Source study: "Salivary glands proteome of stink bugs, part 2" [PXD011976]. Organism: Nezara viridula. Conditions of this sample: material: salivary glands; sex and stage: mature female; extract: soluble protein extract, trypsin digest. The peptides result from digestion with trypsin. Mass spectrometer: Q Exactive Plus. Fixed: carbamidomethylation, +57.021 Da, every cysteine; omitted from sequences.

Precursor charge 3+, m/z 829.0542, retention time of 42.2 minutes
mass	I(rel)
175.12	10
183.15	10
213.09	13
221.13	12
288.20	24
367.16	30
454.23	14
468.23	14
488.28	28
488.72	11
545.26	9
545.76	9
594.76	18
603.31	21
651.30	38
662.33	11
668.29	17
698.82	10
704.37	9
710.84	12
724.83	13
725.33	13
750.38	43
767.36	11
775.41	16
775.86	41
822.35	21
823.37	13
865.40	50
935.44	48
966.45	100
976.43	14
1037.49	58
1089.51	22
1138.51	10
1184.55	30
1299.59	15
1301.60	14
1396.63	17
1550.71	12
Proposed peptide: LPENIHACPGPDFATDFDAEIR
Conf.: 99%
Elemental formula: C109H161N29O36S | Share of listed intensity explained: 86% | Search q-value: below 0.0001 | Measured neutral mass: 2484.141 Da | Order not fixed by the main ion series: L1-N4, I5-H6, P9-G10, A19-E20
Peak assignments: [(175.12, "y1"), (183.15, "a2"), (213.09, "internal PD"), (288.20, "y2"), (367.16, "internal PGPD"), (454.23, "b4"), (468.23, "b8(2+)"), (488.28, "y4"), (545.26, "b10(2+)"), (545.76, "b10(2+)+i"), (603.31, "y5"), (651.30, "b12(2+)"), (662.33, "internal PENIHA"), (698.82, "y12(2+)"), (704.37, "b6"), (724.83, "b13(2+)"), (725.33, "b13(2+)+i"), (750.38, "y6"), (775.41, "b7"), (775.86, "y14(2+)"), (823.37, "precursor-NH3(3+)"), (865.40, "y7"), (935.44, "b8"), (966.45, "y8"), (1037.49, "y9"), (1089.51, "b10"), (1184.55, "y10"), (1299.59, "y11"), (1301.60, "b12"), (1396.63, "y12"), (1550.71, "y14")]